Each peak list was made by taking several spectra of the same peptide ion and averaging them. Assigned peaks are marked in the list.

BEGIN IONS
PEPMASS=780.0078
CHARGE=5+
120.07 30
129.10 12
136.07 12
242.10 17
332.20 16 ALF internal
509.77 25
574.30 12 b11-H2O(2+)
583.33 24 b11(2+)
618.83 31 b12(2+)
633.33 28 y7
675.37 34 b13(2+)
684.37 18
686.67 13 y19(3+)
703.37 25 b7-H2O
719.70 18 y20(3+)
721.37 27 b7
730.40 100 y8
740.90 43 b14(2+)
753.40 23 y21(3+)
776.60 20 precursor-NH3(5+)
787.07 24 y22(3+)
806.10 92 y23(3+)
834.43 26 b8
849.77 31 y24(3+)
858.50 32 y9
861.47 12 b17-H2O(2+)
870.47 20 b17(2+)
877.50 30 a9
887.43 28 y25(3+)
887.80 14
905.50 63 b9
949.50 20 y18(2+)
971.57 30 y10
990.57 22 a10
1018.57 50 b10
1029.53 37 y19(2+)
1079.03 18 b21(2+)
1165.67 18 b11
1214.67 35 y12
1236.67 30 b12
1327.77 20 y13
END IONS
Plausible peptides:
1. YRGAVSSLALFALMGTTVC(cam)SAFQHLGWIKPGLGSGSR, probability 99%
Formula: C175H275N49O48S2
Matched intensity: 89%
Cleavages seen: 20 of 36
Order not fixed by the main ion series: Y1-S7, S20-A21, F22-H24, G26-W27, G31-R37

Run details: The sample under study is from Rattus norvegicus. Fragmentation = CID.